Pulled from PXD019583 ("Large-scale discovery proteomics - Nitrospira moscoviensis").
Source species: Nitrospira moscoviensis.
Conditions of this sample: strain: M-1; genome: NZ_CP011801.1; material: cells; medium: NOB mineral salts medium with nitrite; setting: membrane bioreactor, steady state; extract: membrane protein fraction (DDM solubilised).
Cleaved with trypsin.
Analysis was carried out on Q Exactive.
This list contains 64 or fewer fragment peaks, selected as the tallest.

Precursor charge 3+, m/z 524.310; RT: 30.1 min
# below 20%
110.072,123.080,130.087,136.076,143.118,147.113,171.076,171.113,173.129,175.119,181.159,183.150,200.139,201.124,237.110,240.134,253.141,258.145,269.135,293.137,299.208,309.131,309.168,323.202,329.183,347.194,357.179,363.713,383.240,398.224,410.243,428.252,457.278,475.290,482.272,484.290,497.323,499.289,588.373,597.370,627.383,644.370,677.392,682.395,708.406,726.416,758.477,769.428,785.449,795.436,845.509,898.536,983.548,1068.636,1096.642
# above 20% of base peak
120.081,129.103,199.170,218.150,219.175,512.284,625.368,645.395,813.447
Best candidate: [Formyl]-VVRELTSLGLKEAK
Assignment confidence: 85%
Modifications: formylation on the N-terminus
Matched intensity: 61%
Bond coverage: 11 of 13
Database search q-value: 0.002
Source protein: Multifunctional fusion protein (rplJL, A0A0K2G9H7)
Protein's organism: Nitrospira moscoviensis
Interpreted peaks: y1-H2O = 129.10; y1-NH3 = 130.09; int LG-CO = 143.12; y1 = 147.11; int LG = 171.11; y2-H2O = 200.14; y2-NH3 = 201.12; y2 = 218.15; int KE-H2O = 240.13; int KE = 258.15; int GLK = 299.21; y6^2+ = 323.20; y3-H2O = 329.18; y3 = 347.19; b6^2+ = 363.71; b3 = 383.24; b7-H2O^2+ = 398.22; int GLKE = 428.25; y4-H2O = 457.28; y4 = 475.29; a4 = 484.29; b4 = 512.28; y5 = 588.37; a5 = 597.37; b5 = 625.37; y6-H2O = 627.38; y6 = 645.40; b12^2+ = 677.39; b6-H2O = 708.41; b6 = 726.42; y7 = 758.48; a7 = 785.45; b7-H2O = 795.44; b7 = 813.45; y8 = 845.51; b9 = 983.55; b10 = 1096.64